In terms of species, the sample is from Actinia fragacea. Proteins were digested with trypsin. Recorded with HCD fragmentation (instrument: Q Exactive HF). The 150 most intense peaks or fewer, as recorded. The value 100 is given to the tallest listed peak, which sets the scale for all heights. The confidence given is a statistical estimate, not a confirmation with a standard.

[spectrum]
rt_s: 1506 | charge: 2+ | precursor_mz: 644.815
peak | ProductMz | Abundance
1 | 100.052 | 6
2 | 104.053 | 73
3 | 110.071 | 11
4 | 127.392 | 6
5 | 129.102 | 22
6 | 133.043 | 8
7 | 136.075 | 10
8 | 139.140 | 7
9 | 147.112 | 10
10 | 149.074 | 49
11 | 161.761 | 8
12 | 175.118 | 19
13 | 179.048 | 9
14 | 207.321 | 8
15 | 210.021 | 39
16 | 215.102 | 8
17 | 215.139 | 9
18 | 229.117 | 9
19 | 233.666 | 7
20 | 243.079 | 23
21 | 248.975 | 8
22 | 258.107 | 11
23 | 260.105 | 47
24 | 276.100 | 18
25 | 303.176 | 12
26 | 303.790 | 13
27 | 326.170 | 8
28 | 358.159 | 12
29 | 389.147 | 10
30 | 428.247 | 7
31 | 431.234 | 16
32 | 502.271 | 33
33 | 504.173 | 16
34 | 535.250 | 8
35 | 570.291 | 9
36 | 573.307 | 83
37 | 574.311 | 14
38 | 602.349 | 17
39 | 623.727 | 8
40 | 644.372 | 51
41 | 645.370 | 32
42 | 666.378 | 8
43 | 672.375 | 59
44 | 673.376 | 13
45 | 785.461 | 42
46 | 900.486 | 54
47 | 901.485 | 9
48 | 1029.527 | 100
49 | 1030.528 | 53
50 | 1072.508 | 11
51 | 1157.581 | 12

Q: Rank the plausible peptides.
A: MQEDLVAAQQR (99%)

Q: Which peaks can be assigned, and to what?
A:
y9: 1029.527
y5: 573.307
M immonium: 104.053
y6: 672.375
y8: 900.486
y9 iso1: 1030.528
b2: 260.105
y7: 785.461
y4: 502.271
b2-NH3: 243.079
y1: 175.118
b4: 504.173
y3: 431.234
y5 iso1: 574.311
y6 iso1: 673.376
y2: 303.176
internal EDL: 358.159
y10: 1157.581
internal QE: 258.107
b3: 389.147
y10-H2O^2: 570.291
internal DL: 229.117
y8 iso1: 901.485

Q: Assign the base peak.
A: Peak at m/z 1029.527, assigned y9: the last 9 residues (EDLVAAQQR), charge 1+.

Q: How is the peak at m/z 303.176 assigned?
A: m/z 303.176 is due to y2, that is, the last 2 residues (QR), charge 1+.